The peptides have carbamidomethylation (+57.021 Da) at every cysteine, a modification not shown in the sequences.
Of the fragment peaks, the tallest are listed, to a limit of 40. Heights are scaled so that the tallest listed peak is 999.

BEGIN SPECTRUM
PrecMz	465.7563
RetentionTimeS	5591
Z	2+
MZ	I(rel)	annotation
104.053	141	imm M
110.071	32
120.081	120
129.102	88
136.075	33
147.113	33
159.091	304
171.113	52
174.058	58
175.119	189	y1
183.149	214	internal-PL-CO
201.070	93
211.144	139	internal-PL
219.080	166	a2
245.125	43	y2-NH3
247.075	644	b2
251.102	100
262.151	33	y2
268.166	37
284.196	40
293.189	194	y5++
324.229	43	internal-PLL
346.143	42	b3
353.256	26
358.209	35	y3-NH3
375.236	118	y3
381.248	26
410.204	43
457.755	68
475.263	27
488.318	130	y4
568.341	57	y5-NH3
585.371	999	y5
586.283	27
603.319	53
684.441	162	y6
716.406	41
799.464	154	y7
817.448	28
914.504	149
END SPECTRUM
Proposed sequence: MDVPLLSR [70%] / MDVPILSR [30%]
The I/L forms fit the peaks equally well.
Precursor neutral mass: 929.498 Da

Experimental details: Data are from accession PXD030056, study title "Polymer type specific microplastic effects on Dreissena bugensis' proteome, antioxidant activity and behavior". Biological source: Dreissena rostriformis bugensis. Sample conditions: material: digestive gland. The digesting enzyme was trypsin. Mass spectrometer: Q Exactive HF-X.